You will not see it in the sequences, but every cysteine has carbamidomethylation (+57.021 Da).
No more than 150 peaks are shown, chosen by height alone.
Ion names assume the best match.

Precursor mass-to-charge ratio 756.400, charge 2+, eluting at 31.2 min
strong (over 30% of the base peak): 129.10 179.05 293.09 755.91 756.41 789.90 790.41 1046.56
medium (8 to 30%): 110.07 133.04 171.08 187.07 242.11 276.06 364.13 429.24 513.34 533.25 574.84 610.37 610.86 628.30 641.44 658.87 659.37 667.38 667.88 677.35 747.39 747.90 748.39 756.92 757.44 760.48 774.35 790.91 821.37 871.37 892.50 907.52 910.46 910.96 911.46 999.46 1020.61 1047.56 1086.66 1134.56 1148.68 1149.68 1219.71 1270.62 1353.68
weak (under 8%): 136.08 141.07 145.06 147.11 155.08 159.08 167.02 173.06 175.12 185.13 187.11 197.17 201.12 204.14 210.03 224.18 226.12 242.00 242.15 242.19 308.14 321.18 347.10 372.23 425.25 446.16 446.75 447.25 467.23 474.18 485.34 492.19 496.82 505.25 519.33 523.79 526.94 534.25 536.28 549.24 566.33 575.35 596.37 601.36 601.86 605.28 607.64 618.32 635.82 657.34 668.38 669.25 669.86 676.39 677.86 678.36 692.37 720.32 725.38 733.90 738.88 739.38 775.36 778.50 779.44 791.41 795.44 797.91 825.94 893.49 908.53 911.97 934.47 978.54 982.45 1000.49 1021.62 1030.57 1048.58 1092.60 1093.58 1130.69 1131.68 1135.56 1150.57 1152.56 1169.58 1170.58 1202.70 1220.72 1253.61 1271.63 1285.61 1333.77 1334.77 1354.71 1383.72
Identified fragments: {"179.05": "y1 +C", "293.09": "y2 +N", "364.13": "y3 +A", "492.19": "y4 +Q", "605.28": "y5 +L", "871.37": "y7 +HE", "999.46": "y8 +K", "1169.58": "y10 +GI", "1270.62": "y11 +T", "635.82": "y11^2", "1383.72": "y12 +L", "692.37": "y12^2", "242.19": "b2 +KL", "513.34": "b5 +TGI", "641.44": "b6 +K", "778.50": "b7 +H", "1020.61": "b9 +EL", "1148.68": "b10 +Q", "574.84": "b10^2", "1219.71": "b11 +A", "610.37": "b11^2", "1333.77": "b12 +N", "667.38": "b12^2", "276.06": "y2-17", "347.10": "y3-17", "474.18": "y4-18", "982.45": "y8-17", "1152.56": "y10-17", "1253.61": "y11-17", "224.18": "b2-18", "760.48": "b7-18", "1130.69": "b10-18", "566.33": "b10-17^2", "1202.70": "b11-17", "601.36": "b11-18^2", "601.86": "b11-17^2", "658.87": "b12-17^2", "485.34": "a5", "747.39": "prec-18^2", "747.90": "prec-17^2", "756.41": "prec^2", "110.07": "H immonium", "133.04": "C(cam) immonium", "575.35": "b10^2 iso1", "659.37": "b12-17^2 iso1", "667.88": "b12^2 iso1", "668.38": "b12^2 iso2", "756.92": "prec^2 iso1", "1021.62": "b9 iso1", "1149.68": "b10 iso1", "1170.58": "y10 iso1", "1220.72": "b11 iso1", "1271.63": "y11 iso1", "1334.77": "b12 iso1"}
Candidate: KLTGIKHELQANC
Probability: 99%
Modifications: only the fixed ones | Elemental formula: C64H110N20O20S | Bond coverage: 11 of 12 | Species: Homo sapiens | Observed mass: 1510.785 Da | Stretches of unproven order: G4-I5

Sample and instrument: Sample origin: Homo sapiens. Conditions of this sample: material: lung tissue; clinical group: lung adenocarcinoma tumor; method: nanoLC-MS/MS, Q Exactive Plus, data-dependent, label-free. Fragmented using HCD.